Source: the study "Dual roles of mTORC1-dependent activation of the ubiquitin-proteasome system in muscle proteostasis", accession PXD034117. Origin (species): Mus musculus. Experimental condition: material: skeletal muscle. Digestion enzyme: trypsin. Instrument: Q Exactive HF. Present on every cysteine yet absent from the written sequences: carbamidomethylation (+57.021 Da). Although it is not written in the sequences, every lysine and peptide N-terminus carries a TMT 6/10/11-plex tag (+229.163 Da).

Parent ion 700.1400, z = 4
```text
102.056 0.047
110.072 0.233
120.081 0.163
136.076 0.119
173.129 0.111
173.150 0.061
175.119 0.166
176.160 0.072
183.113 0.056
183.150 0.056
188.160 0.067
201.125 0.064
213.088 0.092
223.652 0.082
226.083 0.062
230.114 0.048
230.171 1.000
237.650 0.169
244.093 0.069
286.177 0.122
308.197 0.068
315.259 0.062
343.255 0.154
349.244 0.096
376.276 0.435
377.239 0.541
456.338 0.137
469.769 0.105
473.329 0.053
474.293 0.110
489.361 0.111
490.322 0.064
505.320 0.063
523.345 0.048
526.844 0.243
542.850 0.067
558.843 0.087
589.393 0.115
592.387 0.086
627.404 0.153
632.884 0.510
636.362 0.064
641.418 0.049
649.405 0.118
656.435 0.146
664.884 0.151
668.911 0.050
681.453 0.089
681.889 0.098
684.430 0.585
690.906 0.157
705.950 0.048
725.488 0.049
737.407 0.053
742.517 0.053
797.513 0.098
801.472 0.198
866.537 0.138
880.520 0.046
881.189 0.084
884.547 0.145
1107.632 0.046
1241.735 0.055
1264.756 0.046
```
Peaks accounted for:
175.12,y1 +R
742.52,y4 +PIK
558.84,y7^2+ +LM(ox)N
664.88,y9^2+ +PD
377.24,b1 +F
474.29,b2 +P
684.43,b4 +PL
797.51,b5 +I
884.55,b6 +S
725.49,y4-NH3
526.84,y7-CH4SO^2+
1264.76,y9-CH4SO
632.88,y9-CH4SO^2+
866.54,b6-H2O
349.24,a1
656.44,a4
308.20,PPL internal
102.06,imm(E)
120.08,imm(F)
230.17,tag ion
Interpretation: FPPLISINENDPDLM(ox)NPIKR (confidence 90%)
Molecular formula: C120[13C]8H207N29[15N]2O36S | Calculated mass: 2796.5250 Da | Error: +2.1 ppm | Matched intensity: 51% | Cleavages seen: 9 of 19 | Order taken from the database: P3-L4, I7-D11, P12-D13, L14-N16, P17-K19